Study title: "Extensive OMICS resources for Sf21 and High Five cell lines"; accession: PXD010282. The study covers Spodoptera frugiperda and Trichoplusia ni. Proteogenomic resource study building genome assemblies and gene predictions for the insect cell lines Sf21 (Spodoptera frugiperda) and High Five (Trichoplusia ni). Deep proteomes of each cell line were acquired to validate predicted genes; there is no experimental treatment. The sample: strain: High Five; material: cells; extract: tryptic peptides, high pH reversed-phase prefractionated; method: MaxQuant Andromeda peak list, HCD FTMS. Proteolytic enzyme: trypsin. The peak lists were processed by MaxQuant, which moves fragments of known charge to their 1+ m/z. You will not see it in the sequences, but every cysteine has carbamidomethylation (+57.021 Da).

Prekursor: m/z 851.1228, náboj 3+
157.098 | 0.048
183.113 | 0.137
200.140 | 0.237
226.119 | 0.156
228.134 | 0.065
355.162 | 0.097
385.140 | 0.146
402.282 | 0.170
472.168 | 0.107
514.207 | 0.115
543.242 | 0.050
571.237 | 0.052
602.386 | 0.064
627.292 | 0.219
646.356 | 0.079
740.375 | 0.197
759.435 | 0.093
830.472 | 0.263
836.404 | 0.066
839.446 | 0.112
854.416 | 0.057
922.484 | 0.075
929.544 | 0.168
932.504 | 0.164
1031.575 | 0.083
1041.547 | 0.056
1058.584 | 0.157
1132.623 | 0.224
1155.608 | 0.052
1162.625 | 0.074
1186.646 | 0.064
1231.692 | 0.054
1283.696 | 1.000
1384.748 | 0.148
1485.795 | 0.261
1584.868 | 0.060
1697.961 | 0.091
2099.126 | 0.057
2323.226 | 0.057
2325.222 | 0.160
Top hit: QVPQCGAIIVTTPQEVAIEDVRK - 50%; else QVPQCGAILVTTPQEVAIEDVRK - 50%
Neutral mass: 2550.347 Da
Peak annotations for the first candidate: 1283.70 [y11]; 830.47 [y7]; 1485.80 [y13]; 200.14 [a2]; 627.29 [int. PQCGAI]; 402.28 [y3]; 929.54 [y8]; 1058.58 [y9]; 226.12 [int. PQ]; 1384.75 [y12]; 514.21 [int. PQCGA]; 355.16 [int. PQE]; 759.44 [y6]; 1697.96 [y15]; 646.36 [y5]; 1162.63 [y21++]; 836.40 [b8-H2O]; 228.13 [b2]; 1186.65 [y10]; 1584.87 [y14]; 2099.13 [y19]; 854.42 [b8]; 1041.55 [y9-NH3]